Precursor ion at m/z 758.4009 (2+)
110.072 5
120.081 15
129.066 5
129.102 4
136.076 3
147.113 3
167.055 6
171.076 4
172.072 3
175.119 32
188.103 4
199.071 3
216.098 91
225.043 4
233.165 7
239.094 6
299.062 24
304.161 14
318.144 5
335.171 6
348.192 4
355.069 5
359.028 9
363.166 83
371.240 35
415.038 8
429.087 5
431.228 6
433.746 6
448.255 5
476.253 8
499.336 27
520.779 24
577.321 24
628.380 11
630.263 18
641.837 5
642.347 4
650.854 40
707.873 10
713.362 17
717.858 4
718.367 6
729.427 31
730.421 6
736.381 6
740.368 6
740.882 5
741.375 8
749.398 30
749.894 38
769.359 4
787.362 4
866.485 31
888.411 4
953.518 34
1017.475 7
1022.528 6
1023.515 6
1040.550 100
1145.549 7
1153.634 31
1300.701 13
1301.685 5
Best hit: TNFISSHTEKPVR (99%)
Modifications: none
Molecular formula: C66H106N20O21
Error: +2.0 ppm
Matched intensity: 76%
Measured neutral mass: 1514.787 Da
Stretches of unproven order: P11-V12
Identified fragments:
* 110.072 = immonium H
* 120.081 = immonium F
* 175.119 = y1
* 188.103 = a2
* 199.071 = b2-17
* 216.098 = b2
* 335.171 = a3
* 348.192 = internal-FIS
* 363.166 = b3
* 371.240 = y3
* 433.746 = y7(2+)
* 448.255 = a4
* 476.253 = b4
* 499.336 = y4
* 520.779 = y9(2+)
* 577.321 = y10(2+)
* 628.380 = y5
* 642.347 = y11-17(2+)
* 650.854 = y11(2+)
* 707.873 = y12(2+)
* 729.427 = y6
* 749.398 = p-18(2+)
* 749.894 = p-17(2+)
* 769.359 = b7-18
* 866.485 = y7
* 953.518 = y8
* 1023.515 = y9-17
* 1040.550 = y9
* 1153.634 = y10
* 1300.701 = y11

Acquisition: Organisms in this study: Homo sapiens and Mus musculus. Digestion: trypsin. Instrument = Q Exactive.